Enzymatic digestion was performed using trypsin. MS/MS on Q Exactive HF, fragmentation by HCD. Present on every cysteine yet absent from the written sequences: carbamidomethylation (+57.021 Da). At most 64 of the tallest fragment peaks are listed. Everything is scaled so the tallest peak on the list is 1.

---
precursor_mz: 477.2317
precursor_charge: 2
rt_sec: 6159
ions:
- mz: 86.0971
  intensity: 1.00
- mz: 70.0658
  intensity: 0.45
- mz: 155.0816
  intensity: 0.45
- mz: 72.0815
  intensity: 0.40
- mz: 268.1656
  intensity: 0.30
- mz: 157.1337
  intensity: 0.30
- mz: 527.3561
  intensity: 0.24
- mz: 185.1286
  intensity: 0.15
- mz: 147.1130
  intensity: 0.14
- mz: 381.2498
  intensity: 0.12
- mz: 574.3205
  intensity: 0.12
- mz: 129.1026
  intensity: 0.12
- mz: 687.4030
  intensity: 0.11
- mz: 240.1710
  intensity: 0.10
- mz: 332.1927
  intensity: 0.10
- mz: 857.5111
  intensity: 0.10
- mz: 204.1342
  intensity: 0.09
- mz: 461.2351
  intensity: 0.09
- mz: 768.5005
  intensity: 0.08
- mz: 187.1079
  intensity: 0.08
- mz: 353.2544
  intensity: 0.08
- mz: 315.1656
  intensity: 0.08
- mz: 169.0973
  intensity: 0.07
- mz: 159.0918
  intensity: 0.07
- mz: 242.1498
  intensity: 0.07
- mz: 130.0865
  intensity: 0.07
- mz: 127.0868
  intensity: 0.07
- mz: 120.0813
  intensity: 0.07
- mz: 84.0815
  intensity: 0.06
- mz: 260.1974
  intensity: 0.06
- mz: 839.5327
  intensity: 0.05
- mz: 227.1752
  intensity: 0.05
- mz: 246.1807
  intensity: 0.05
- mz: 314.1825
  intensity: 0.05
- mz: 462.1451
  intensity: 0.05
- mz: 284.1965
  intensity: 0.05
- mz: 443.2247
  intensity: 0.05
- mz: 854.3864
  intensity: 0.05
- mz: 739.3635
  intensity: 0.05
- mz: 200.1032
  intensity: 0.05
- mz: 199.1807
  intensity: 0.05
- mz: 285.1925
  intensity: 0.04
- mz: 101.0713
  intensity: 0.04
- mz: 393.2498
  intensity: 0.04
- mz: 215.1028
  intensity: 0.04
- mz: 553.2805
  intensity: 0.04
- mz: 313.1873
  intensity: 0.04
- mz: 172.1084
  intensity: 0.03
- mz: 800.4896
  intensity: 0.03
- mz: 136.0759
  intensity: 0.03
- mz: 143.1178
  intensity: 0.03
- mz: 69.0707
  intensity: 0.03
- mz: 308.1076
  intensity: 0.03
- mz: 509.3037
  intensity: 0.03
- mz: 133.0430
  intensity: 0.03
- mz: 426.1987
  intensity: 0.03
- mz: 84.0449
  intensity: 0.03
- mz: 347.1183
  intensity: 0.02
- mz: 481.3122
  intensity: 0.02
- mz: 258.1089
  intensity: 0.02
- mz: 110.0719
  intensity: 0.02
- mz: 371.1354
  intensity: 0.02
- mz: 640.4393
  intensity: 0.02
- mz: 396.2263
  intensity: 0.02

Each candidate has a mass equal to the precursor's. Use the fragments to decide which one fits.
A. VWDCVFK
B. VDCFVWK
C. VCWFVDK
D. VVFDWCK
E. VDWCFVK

Select E (VDWCFVK). In terms of matched b and y ions, the counts are 4 for A, 4 for B, 2 for C, 3 for D and 7 for E.

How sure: 99%
Marked peaks:
147.1130: y1
246.1807: y2
393.2498: y3
553.2805: y4
739.3635: y5
854.3864: y6
215.1028: b2
129.1026: y1-H2O
130.0865: y1-NH3
187.1079: a2
72.0815: Imm-V
84.0815: Imm-K-NH3
120.0813: Imm-F
133.0430: Imm-C(cam)
159.0918: Imm-W
Likely co-fragmented peptide: IAGALPGIIK, charge 2, m/z 476.81; its peaks: b2 185.1286, b3 242.1498, y2 260.1974, b4 313.1873, y5 527.3561, y6 640.4393, y8 768.5005, y9 839.5327